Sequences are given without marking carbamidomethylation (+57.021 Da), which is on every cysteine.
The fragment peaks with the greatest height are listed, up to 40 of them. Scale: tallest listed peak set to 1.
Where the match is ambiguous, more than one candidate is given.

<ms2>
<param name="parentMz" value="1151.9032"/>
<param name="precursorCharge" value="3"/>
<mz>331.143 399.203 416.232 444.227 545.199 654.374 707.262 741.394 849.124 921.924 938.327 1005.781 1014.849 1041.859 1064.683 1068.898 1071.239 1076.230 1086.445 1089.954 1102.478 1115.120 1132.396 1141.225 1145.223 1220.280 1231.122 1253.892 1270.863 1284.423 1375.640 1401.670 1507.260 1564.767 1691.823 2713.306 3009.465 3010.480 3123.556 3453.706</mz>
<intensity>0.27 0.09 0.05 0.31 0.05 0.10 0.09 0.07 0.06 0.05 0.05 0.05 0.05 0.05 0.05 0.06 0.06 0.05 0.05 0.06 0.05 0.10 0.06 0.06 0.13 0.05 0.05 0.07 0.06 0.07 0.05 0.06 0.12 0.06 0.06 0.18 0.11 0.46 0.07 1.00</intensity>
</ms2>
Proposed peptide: CGLLPISPEALSLGEVAYHDYHGILVDEEEK
Match confidence: tentative, 60%
Could also be: none close
Neutral mass: 3452.688 Da
Assigned peaks:
2713.31	y24
3010.48	y27
3123.56	y28
1041.86	y28 3+
331.14	b3
444.23	b4
654.37	b6
741.39	b7
416.23	a4
3453.71	precursor

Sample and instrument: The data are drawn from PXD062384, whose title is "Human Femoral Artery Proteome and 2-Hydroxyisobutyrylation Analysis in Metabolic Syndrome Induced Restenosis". organism=Homo sapiens. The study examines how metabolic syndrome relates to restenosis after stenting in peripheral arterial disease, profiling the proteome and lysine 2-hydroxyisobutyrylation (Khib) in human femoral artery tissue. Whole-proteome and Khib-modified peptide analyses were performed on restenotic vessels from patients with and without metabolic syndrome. For digestion, trypsin was used. The mass spectrometer was timsTOF Pro. Processing: isotope clusters collapsed and converted to charge 1; other peaks left as measured.